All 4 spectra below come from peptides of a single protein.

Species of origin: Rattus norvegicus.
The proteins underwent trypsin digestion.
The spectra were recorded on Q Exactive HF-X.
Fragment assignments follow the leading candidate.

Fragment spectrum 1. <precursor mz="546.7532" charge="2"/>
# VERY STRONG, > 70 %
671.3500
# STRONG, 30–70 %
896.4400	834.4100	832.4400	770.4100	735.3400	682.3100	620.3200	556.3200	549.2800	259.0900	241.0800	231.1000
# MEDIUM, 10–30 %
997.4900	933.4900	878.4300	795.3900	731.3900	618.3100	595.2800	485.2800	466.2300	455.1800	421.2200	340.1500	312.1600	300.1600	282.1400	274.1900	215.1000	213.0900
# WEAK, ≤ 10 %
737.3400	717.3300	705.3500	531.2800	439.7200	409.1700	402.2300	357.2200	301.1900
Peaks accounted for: 735.3400 y6, 231.1000 a2, 620.3200 y5, 259.0900 b2, 556.3200 y5-64, 770.4100 y7-64, 241.0800 b2-18, 834.4100 y7, 549.2800 y4, 485.2800 y4-64, 421.2200 y3, 455.1800 b4-18, 274.1900 y2, 340.1500 b3-18, 357.2200 y3-64, 717.3300 y6-18
Top hit: EEVDAQM[Oxidation]VR
Assignment confidence: 99%

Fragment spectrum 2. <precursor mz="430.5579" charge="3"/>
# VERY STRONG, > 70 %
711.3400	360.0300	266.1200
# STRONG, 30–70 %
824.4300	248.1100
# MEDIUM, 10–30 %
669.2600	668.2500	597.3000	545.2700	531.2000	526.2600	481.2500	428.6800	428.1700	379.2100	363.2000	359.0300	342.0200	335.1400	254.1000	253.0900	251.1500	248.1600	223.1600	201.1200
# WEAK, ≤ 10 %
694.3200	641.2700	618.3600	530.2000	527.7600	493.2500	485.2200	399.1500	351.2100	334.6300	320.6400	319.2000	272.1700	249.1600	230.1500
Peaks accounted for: 711.3400 y6, 824.4300 y7, 481.2500 y8^2, 597.3000 y5, 545.2700 y10^2, 363.2000 y3, 526.2600 y4, 379.2100 int IGAH, 201.1200 b2, 230.1500 a3, 694.3200 y6-17
Top hit: SIGAHLNAYSTR
Assignment confidence: 99%

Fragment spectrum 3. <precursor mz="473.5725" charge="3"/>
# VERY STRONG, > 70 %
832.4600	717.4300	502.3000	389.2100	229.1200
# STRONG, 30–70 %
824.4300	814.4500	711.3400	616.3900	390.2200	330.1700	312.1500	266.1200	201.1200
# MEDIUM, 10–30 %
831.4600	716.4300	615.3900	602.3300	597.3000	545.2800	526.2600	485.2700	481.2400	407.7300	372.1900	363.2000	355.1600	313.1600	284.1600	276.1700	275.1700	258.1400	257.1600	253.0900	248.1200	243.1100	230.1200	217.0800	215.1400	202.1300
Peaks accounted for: 711.3400 y6, 824.4300 y7, 312.1500 b3-18, 330.1700 b3, 481.2400 y8^2, 545.2800 y10^2, 363.2000 y3, 597.3000 y5, 526.2600 y4, 276.1700 y2, 217.0800 b2
Top hit: ESIGAHLNAYSTR
Assignment confidence: 99%

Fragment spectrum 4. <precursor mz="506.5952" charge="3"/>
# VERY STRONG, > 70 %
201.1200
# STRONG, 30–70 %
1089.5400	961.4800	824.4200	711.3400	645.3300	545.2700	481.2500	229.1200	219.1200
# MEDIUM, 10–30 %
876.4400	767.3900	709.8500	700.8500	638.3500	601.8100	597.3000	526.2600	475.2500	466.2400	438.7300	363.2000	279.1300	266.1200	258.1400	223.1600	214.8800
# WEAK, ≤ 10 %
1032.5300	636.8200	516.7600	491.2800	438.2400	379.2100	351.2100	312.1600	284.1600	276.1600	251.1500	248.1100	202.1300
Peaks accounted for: 201.1200 a2, 711.3400 y6, 824.4200 y7, 481.2500 y8^2, 545.2700 y10^2, 961.4800 y8, 229.1200 b2, 645.3300 y12^2, 1089.5400 y10, 597.3000 y5, 526.2600 y4, 709.8500 y13^2, 363.2000 y3, 700.8500 y13-18^2, 601.8100 y11^2, 251.1500 int HL, 379.2100 int IGAH, 636.8200 y12-17^2, 516.7600 y9^2, 1032.5300 y9
Top hit: VESIGAHLNAYSTR
Assignment confidence: 99%

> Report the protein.
Cytochrome b-c1 complex subunit 1, mitochondrial (Uqcrc1, Q68FY0).

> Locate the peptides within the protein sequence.
VESIGAHLNAYSTR (113-126), ESIGAHLNAYSTR (114-126), SIGAHLNAYSTR (115-126), EEVDAQMVR (434-442).

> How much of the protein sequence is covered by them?
23 of 480 residues (5%).